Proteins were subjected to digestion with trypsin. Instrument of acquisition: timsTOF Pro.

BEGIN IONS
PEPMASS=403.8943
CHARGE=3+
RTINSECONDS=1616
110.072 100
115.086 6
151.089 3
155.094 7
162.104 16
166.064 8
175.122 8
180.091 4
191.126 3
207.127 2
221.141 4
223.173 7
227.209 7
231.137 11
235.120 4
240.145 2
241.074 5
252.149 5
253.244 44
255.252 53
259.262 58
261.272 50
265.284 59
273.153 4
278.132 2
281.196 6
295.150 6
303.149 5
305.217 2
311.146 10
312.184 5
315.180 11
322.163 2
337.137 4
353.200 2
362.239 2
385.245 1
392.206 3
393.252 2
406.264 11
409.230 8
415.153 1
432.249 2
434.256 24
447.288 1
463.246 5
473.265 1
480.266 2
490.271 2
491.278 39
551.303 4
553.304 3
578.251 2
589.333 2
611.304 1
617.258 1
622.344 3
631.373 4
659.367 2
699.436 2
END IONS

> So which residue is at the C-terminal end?
Arginine, symbol R.

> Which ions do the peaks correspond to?
110.072  immonium H
175.122  y1
295.150  y2-17
392.206  y3-17
406.264  a1
409.230  y3
434.256  b1
463.246  y4-17
473.265  b2-18
480.266  y4
491.278  b2
551.303  y5
622.344  y6
631.373  a4
659.367  b4

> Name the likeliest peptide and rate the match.
1. (+304.21)-EGPAAAPHR	99%

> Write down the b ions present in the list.
b1, b2 and b4.

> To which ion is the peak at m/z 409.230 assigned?
Ion: y3. m/z: 409.230. Corresponds to the last 3 residues (PHR), charge 1+.